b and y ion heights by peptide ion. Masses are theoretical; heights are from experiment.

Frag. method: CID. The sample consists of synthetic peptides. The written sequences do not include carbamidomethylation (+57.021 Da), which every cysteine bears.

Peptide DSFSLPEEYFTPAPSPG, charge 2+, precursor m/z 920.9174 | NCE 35
	x=260.124 y=1 [y3]
	x=350.135 y=3 [b3]
	x=357.177 y=8 [y4]
	x=428.214 y=2 [y5]
	x=437.167 y=2 [b4]
	x=525.267 y=19 [y6]
	x=550.251 y=20 [b5]
	x=626.314 y=46 [y7]
	x=647.304 y=1 [b6]
	x=773.383 y=16 [y8]
	x=776.346 y=4 [b7]
	x=905.389 y=21 [b8]
	x=936.446 y=27 [y9]
	x=1065.489 y=8 [y10]
	x=1068.452 y=13 [b9]
	x=1194.531 y=1 [y11]
	x=1215.520 y=34 [b10]
	x=1291.584 y=100 [y12]
	x=1316.568 y=18 [b11]
	x=1404.668 y=4 [y13]
	x=1413.621 y=1 [b12]
	x=1484.658 y=10 [b13]
	x=1491.700 y=4 [y14]
	x=1581.711 y=1 [b14]
	x=1668.743 y=11 [b15]

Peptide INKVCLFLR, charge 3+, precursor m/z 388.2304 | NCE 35
	x=144.605 y=1 [y2++]
	x=175.119 y=2 [y1]
	x=218.139 y=1 [y3++]
	x=228.134 y=2 [b2]
	x=228.152 y=2 [b4++]
	x=274.681 y=1 [y4++]
	x=288.203 y=5 [y2]
	x=308.168 y=1 [b5++]
	x=354.697 y=2 [y5++]
	x=356.229 y=3 [b3]
	x=364.710 y=2 [b6++]
	x=404.231 y=1 [y6++]
	x=435.271 y=9 [y3]
	x=438.244 y=1 [b7++]
	x=455.298 y=1 [b4]
	x=468.278 y=25 [y7++]
	x=494.786 y=1 [b8++]
	x=525.300 y=100 [y8++]
	x=548.355 y=4 [y4]
	x=615.328 y=1 [b5]
	x=708.386 y=1 [y5]
	x=728.412 y=1 [b6]
	x=807.455 y=1 [y6]
	x=875.481 y=1 [b7]

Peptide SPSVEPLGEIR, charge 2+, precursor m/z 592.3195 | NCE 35
	x=175.119 y=1 [y1]
	x=185.092 y=3 [b2]
	x=272.124 y=4 [b3]
	x=288.203 y=8 [y2]
	x=294.179 y=1 [y5++]
	x=342.706 y=8 [y6++]
	x=371.193 y=6 [b4]
	x=407.227 y=2 [y7++]
	x=417.246 y=2 [y3]
	x=456.761 y=1 [y8++]
	x=474.267 y=8 [y4]
	x=500.235 y=33 [b5]
	x=500.277 y=33 [y9++]
	x=548.803 y=13 [y10++]
	x=587.351 y=1 [y5]
	x=597.288 y=1 [b6]
	x=684.404 y=100 [y6]
	x=710.372 y=3 [b7]
	x=767.393 y=2 [b8]
	x=813.446 y=62 [y7]
	x=896.436 y=7 [b9]
	x=912.515 y=12 [y8]
	x=999.547 y=16 [y9]
	x=1009.520 y=4 [b10]
	x=1096.600 y=1 [y10]

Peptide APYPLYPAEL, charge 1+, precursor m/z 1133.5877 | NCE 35
	x=332.160 y=1 [b3]
	x=332.182 y=1 [y3]
	x=429.213 y=24 [b4]
	x=429.234 y=24 [y4]
	x=542.297 y=12 [b5]
	x=592.298 y=19 [y5]
	x=705.361 y=100 [b6]
	x=705.382 y=100 [y6]
	x=802.413 y=68 [b7]
	x=802.435 y=68 [y7]
	x=873.451 y=8 [b8]
	x=965.498 y=22 [y8]
	x=1002.493 y=34 [b9]
	x=1062.551 y=2 [y9]

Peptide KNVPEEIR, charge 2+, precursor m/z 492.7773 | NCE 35
	x=175.119 y=3 [y1]
	x=220.137 y=1 [b4++]
	x=243.145 y=5 [b2]
	x=288.203 y=9 [y2]
	x=322.174 y=3 [y5++]
	x=342.214 y=17 [b3]
	x=349.179 y=1 [b6++]
	x=371.708 y=1 [y6++]
	x=417.246 y=5 [y3]
	x=428.730 y=2 [y7++]
	x=439.266 y=2 [b4]
	x=546.288 y=3 [y4]
	x=568.309 y=2 [b5]
	x=643.341 y=100 [y5]
	x=697.352 y=6 [b6]
	x=742.409 y=27 [y6]
	x=810.436 y=4 [b7]
	x=856.452 y=66 [y7]

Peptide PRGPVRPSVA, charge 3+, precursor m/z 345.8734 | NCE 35
	x=156.095 y=1 [b3++]
	x=189.123 y=2 [y2]
	x=204.621 y=1 [b4++]
	x=254.156 y=2 [b5++]
	x=254.161 y=2 [b2]
	x=265.158 y=1 [y5++]
	x=276.155 y=1 [y3]
	x=332.206 y=30 [b6++]
	x=373.208 y=9 [y4]
	x=380.732 y=1 [b7++]
	x=391.730 y=1 [y8++]
	x=408.235 y=1 [b4]
	x=424.248 y=43 [b8++]
	x=473.783 y=100 [b9++]
	x=507.304 y=1 [b5]
	x=529.309 y=1 [y5]
	x=628.378 y=1 [y6]
	x=663.405 y=1 [b6]
	x=725.430 y=1 [y7]
	x=760.458 y=1 [b7]
	x=782.452 y=1 [y8]

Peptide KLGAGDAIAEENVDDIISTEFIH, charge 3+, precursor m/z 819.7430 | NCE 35
	x=242.186 y=1 [b2]
	x=269.161 y=2 [y2]
	x=273.140 y=1 [y4++]
	x=299.208 y=1 [b3]
	x=323.663 y=1 [y5++]
	x=370.245 y=1 [b4]
	x=399.229 y=1 [b9++]
	x=416.229 y=14 [y3]
	x=427.266 y=1 [b5]
	x=480.263 y=1 [y8++]
	x=528.272 y=3 [b11++]
	x=542.293 y=3 [b6]
	x=545.272 y=19 [y4]
	x=585.293 y=4 [b12++]
	x=595.290 y=1 [y10++]
	x=613.330 y=5 [b7]
	x=634.828 y=24 [b13++]
	x=644.825 y=1 [y11++]
	x=646.320 y=37 [y5]
	x=692.341 y=12 [b14++]
	x=701.846 y=2 [y12++]
	x=726.414 y=14 [b8]
	x=733.352 y=100 [y6]
	x=749.855 y=38 [b15++]
	x=766.367 y=3 [y13++]
	x=797.452 y=32 [b9]
	x=806.397 y=63 [b16++]
	x=830.889 y=1 [y14++]
	x=846.436 y=82 [y7]
	x=862.939 y=67 [b17++]
	x=866.407 y=4 [y15++]
	x=906.455 y=35 [b18++]
	x=922.949 y=1 [y16++]
	x=926.494 y=7 [b10]
	x=956.979 y=20 [b19++]
	x=958.468 y=2 [y17++]
	x=959.520 y=9 [y8]
	x=1015.981 y=1 [y18++]
	x=1021.500 y=36 [b20++]
	x=1044.492 y=1 [y19++]
	x=1055.537 y=5 [b11]
	x=1074.547 y=8 [y9]
	x=1080.011 y=1 [y20++]
	x=1095.034 y=9 [b21++]
	x=1108.521 y=1 [y21++]
	x=1151.576 y=11 [b22++]
	x=1165.063 y=1 [y22++]
	x=1169.580 y=3 [b12]
	x=1189.573 y=30 [y10]
	x=1268.648 y=2 [b13]
	x=1288.642 y=2 [y11]
	x=1383.675 y=1 [b14]
	x=1402.685 y=1 [y12]
	x=1498.702 y=1 [b15]
	x=1531.728 y=1 [y13]
	x=1611.786 y=1 [b16]
	x=1660.770 y=1 [y14]
	x=1724.870 y=1 [b17]
	x=1731.807 y=1 [y15]

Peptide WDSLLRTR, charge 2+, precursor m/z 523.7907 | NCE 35
	x=175.119 y=2 [y1]
	x=273.180 y=1 [y4++]
	x=276.167 y=2 [y2]
	x=302.114 y=2 [b2]
	x=329.722 y=1 [y5++]
	x=373.238 y=100 [y6++]
	x=386.211 y=1 [b6++]
	x=389.146 y=2 [b3]
	x=430.751 y=2 [y7++]
	x=432.268 y=1 [y3]
	x=436.735 y=1 [b7++]
	x=502.230 y=3 [b4]
	x=545.352 y=2 [y4]
	x=615.314 y=1 [b5]
	x=658.436 y=1 [y5]
	x=745.468 y=2 [y6]
	x=771.415 y=2 [b6]
	x=860.495 y=1 [y7]
	x=872.462 y=2 [b7]